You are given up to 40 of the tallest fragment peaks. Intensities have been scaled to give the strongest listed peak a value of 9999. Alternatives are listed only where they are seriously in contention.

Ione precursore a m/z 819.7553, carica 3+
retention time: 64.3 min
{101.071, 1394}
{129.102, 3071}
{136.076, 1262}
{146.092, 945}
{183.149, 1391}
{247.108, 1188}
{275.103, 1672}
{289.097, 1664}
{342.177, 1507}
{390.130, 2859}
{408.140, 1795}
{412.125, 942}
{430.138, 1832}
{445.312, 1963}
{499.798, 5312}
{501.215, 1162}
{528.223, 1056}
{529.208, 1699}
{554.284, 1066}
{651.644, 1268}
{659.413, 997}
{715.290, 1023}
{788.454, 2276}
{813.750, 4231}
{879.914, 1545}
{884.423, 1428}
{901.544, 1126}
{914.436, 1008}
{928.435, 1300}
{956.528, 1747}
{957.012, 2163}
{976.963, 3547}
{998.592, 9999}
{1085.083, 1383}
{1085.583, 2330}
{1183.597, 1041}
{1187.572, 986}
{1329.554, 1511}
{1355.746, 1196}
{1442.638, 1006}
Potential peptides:
  QC(cam)TGVWNQKDELPIEVDLGKK [0.90]
Modifications: carbamidomethylation on C2
Elemental formula: C107H173N29O35S
Calculated monoisotopic mass: 2456.2370 Da
Mass error: +2.9 ppm
Explained intensity: 62%
Bond coverage: 8 of 20
Protein match: E3 ubiquitin-protein transferase RMND5A (RMND5A, Q9H871)
Protein positions: 307-327
Protein's organism: Homo sapiens
Residues the ladder does not order: Q1-C2, T3-V5, W6-K9, D10-L12, V16-D17, L18-K21
Peak assignments:
445.31,y4
659.41,y6
788.45,y7
901.54,y8
998.59,y9
499.80,y9²⁺
1355.75,y12
956.53,y16²⁺
1085.08,y19²⁺
289.10,b2
129.10,y1-H2O
430.14,b4-NH3
528.22,b5-H2O
529.21,b5-NH3
715.29,b6-NH3
1329.55,b11-NH3
1442.64,b12-NH3
101.07,a1
813.75,prec-H2O³⁺
554.28,int PIEVD
1085.58,y19²⁺ 13C

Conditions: Organism(s): Homo sapiens. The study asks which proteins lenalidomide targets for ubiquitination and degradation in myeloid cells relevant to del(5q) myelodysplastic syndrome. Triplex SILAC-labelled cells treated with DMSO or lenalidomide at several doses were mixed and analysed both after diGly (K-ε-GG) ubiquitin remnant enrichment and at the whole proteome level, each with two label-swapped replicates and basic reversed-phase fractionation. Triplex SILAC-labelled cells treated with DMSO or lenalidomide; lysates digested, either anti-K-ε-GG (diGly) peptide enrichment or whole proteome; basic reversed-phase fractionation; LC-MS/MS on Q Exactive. Sample conditions: extract: whole proteome; method: triplex SILAC (light/medium/heavy), basic reversed-phase fractionation, Q Exactive; silac mix: light DMSO, medium lenalidomide 1 uM, heavy lenalidomide 10 uM; fraction: 04. The peptides come from proteins digested with trypsin. Which fragmentation method? HCD.